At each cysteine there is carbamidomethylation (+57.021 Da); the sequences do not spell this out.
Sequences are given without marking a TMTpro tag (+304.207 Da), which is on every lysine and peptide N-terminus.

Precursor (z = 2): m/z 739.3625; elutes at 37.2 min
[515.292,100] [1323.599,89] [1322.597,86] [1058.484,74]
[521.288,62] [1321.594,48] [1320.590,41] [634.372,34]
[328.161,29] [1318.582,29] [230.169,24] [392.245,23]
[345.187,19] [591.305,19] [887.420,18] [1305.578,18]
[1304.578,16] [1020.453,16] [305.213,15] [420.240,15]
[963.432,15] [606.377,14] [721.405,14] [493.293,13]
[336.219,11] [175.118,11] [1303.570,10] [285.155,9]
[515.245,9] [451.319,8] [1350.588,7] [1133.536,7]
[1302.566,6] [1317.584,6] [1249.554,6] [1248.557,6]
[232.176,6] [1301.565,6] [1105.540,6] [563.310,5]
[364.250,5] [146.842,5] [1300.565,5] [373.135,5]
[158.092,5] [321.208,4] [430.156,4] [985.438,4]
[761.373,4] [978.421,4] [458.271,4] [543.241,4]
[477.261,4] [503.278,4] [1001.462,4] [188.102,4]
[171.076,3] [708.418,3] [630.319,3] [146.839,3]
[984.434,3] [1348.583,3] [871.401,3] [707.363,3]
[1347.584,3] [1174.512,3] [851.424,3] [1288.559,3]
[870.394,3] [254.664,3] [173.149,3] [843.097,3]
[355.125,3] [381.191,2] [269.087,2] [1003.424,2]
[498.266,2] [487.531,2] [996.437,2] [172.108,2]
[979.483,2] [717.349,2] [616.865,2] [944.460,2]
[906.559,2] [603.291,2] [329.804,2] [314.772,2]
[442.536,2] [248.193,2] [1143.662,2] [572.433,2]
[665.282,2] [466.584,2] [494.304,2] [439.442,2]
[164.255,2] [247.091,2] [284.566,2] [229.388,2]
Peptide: DGNP(ox)GSDGLP(ox)GR 0.75; or something unlisted 0.25
Peak assignments: 175.118 y1, 345.187 y3, 458.271 y4, 515.292 y5, 630.319 y6, 717.349 y7, 887.420 y9, 1001.462 y10, 1058.484 y11, 420.240 b1, 477.261 b2, 591.305 b3, 761.373 b5, 963.432 b7, 1020.453 b8, 1133.536 b9, 158.092 y1-NH3, 328.161 y3-NH3, 498.266 y5-NH3, 870.394 y9-NH3, 984.434 y10-NH3, 1003.424 b8-NH3, 392.245 a1, 563.310 a3, 1105.540 a9, 373.135 int P(ox)GSD, 430.156 int P(ox)GSDG, 543.241 int P(ox)GSDGL, 305.213 whole tag

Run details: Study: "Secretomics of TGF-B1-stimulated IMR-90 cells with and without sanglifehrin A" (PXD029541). The sample was sourced from Homo sapiens. The sample: strain: IMR-90; material: lung fibroblast culture supernatant (secretome); method: TMT multiplexed, Orbitrap Fusion Lumos; extract: tryptic peptides. Proteolytic enzyme: trypsin.